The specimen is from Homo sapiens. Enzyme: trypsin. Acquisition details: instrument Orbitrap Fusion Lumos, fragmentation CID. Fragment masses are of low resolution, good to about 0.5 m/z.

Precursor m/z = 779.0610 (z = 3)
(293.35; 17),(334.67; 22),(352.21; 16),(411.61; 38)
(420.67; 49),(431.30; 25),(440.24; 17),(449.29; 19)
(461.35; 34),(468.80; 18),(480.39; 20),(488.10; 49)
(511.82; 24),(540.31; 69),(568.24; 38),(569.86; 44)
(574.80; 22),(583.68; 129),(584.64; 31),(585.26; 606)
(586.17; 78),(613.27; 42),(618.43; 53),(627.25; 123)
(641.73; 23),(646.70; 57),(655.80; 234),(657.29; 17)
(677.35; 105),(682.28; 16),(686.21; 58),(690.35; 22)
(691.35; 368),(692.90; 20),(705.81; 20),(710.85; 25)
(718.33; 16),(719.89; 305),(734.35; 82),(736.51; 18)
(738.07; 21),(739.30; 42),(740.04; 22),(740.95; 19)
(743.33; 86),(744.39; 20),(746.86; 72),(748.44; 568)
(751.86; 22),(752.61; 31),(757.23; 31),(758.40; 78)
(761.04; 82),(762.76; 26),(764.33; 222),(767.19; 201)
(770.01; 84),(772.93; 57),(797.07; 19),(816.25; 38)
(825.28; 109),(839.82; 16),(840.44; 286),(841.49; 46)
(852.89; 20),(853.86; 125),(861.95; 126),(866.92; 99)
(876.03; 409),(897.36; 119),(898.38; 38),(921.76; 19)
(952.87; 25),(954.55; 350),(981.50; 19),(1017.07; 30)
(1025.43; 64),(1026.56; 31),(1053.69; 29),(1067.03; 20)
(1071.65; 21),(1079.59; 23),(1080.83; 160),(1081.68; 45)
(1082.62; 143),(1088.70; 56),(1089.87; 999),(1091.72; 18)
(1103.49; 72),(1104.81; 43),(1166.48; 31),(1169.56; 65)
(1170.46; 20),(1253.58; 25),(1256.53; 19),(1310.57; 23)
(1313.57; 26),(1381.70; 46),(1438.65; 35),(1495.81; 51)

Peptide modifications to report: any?
Yes, it carries a TMTpro tag on the N-terminus.

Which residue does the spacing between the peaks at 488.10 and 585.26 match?
The observed gap, 97.16, agrees with the residue mass of proline (P), 97.05.

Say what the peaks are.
{"y4": 431.30, "y5": 488.10, "y6": 585.26, "y7": 686.21, "y8": 743.33, "y9": 840.44, "y10": 897.36, "y11": 954.55, "y12": 1025.43, "y13": 1082.62, "y14": 1169.56, "y15": 1256.53, "y16": 1313.57, "y18(2+)": 758.40, "b1": 461.35, "b9": 1079.59, "b10": 1166.48, "b10(2+)": 583.68, "b11": 1253.58, "b11(2+)": 627.25, "b12": 1310.57, "b12(2+)": 655.80, "b13": 1381.70, "b13(2+)": 691.35, "b14": 1438.65, "b14(2+)": 719.89, "b15": 1495.81, "b15(2+)": 748.44, "b17(2+)": 825.28, "b18(2+)": 876.03, "b22(2+)": 1017.07, "b23(2+)": 1080.83, "y6-NH3": 568.24, "b18-H2O(2+)": 866.92, "y6+i": 586.17, "y8+i": 744.39, "y9+i": 841.49, "y10+i": 898.38, "y12+i": 1026.56, "y14+i": 1170.46}

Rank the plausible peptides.
(tmtpro)-RGSGTGTTGSSGAGGPGTPGGAQR
Posterior probability: 99%

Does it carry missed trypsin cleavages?
Cleavage was missed after R1, for a total of 1.

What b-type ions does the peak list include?
b1, b9, b10, b11, b12, b13, b14, b15, b17, b18, b22 and b23.

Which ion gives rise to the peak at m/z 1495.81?
The signal at m/z 1495.81 corresponds to b15, namely the first 15 residues (RGSGTGTTGSSGAGG), charge 1+.

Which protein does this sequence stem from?
Ras-interacting protein 1 (RASIP1, Q5U651), residues 94 to 117.